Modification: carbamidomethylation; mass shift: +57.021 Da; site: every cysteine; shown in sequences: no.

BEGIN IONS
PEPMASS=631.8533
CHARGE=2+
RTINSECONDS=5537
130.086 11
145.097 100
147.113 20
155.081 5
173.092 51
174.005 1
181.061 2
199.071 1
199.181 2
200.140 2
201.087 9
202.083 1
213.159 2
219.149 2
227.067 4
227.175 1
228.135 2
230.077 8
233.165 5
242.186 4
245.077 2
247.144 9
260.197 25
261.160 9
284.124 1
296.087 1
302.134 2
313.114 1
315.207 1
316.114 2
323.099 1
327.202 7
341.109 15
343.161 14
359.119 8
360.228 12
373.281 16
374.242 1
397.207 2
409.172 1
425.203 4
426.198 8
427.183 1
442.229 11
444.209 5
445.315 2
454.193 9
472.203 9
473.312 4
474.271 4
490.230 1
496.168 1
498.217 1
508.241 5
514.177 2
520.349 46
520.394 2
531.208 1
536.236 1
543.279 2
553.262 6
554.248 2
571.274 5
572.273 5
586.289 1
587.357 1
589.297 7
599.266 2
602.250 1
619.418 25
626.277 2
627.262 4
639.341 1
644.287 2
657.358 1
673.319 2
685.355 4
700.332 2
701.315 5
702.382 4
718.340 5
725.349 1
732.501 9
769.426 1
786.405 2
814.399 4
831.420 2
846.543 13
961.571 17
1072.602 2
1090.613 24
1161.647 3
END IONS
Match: TAEDNLVFLLK, very high, 99%
Elemental formula: C58H95N13O18; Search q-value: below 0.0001; Protein: Carboxypeptidase (KK1_041365, A0A151R4T4); Precursor neutral mass: 1261.692 Da; Stretches of unproven order: none
Matched peaks:
- y(1)-NH3, 130.086
- a(2), 145.097
- y(1), 147.113
- b(2)-H2O, 155.081
- b(2), 173.092
- int LL-CO, 199.181
- int NL-CO, 200.140
- int AE, 201.087
- int DN-CO, 202.083
- int LV, 213.159
- int VF-CO, 219.149
- int ED-H2O, 227.067
- int LL, 227.175
- int NL, 228.135
- int DN, 230.077
- int FL-CO, 233.165
- y(2)-H2O, 242.186
- int ED, 245.077
- int VF, 247.144
- y(2), 260.197
- int FL, 261.160
- b(3)-H2O, 284.124
- b(3), 302.134
- int AED, 316.114
- int NLV, 327.202
- int EDN-H2O, 341.109
- int DNL, 343.161
- int EDN, 359.119
- int LVF, 360.228
- y(3), 373.281
- int FLL, 374.242
- int DNLV, 442.229
- int EDNL, 472.203
- int LVFL, 473.312
- int NLVF, 474.271
- b(5)-NH3, 514.177
- y(4), 520.349
- b(5), 531.208
- y(5), 619.418
- b(6)-H2O, 626.277
- b(6)-NH3, 627.262
- b(6), 644.287
- b(7)-H2O, 725.349
- y(6), 732.501
- y(7), 846.543
- y(8), 961.571
- y(9)-H2O, 1072.602
- y(9), 1090.613
- y(10), 1161.647

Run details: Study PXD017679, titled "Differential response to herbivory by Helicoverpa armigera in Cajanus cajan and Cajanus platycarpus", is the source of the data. The sample originates from Cajanus cajan. Experimental condition: material: leaf. Cleavage enzyme: trypsin. The instrument used was Q Exactive HF.